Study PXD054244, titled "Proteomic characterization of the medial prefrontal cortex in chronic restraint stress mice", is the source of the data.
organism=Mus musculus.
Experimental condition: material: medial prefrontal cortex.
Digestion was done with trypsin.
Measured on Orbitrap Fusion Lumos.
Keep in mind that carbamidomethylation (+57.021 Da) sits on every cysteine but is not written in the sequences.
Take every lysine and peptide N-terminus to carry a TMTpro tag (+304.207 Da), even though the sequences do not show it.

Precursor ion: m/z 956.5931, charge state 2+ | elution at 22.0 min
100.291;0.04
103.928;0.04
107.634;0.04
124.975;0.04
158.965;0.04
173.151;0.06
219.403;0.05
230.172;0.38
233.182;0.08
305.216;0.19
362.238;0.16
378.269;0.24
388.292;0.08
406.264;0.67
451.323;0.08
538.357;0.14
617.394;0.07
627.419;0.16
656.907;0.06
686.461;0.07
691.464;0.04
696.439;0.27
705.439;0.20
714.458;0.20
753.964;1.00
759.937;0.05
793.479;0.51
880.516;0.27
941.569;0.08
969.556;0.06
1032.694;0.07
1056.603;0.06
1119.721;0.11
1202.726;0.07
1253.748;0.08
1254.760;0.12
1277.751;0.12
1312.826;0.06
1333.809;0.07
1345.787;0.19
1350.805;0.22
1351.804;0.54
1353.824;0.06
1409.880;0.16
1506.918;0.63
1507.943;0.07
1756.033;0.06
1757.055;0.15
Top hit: TPPKSPSASK
Confidence: 0.99
PTMs: only the fixed ones
Formula: C67[13C]21H149N15[15N]6O24
Precursor mass error: +5.5 ppm
Cleavages seen: 7 of 9
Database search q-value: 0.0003
Protein match: Microtubule-associated protein tau (Mapt, P10637)
Residues: 523-532
Species: Mus musculus
Identified fragments:
100.291;0.04 <?>
103.928;0.04 <?>
107.634;0.04 <?>
124.975;0.04 <?>
158.965;0.04 <?>
173.151;0.06 <?>
219.403;0.05 <?>
230.172;0.38 <?>
233.182;0.08 <?>
305.216;0.19 <cleaved tag>
362.238;0.16 <?>
378.269;0.24 <a1>
388.292;0.08 <?>
406.264;0.67 <b1>
451.323;0.08 <y1>
538.357;0.14 <y2>
617.394;0.07 <PKS internal>
627.419;0.16 <PPK internal>
656.907;0.06 <y7^2+>
686.461;0.07 <?>
691.464;0.04 <?>
696.439;0.27 <y8-18^2+>
705.439;0.20 <y8^2+>
714.458;0.20 <?>
753.964;1.00 <y9^2+>
759.937;0.05 <?>
793.479;0.51 <y5>
880.516;0.27 <y6>
941.569;0.08 <?>
969.556;0.06 <?>
1032.694;0.07 <b4>
1056.603;0.06 <?>
1119.721;0.11 <b5>
1202.726;0.07 <?>
1253.748;0.08 <?>
1254.760;0.12 <?>
1277.751;0.12 <?>
1312.826;0.06 <y7>
1333.809;0.07 <?>
1345.787;0.19 <?>
1350.805;0.22 <?>
1351.804;0.54 <?>
1353.824;0.06 <?>
1409.880;0.16 <y8>
1506.918;0.63 <y9>
1507.943;0.07 <?>
1756.033;0.06 <?>
1757.055;0.15 <?>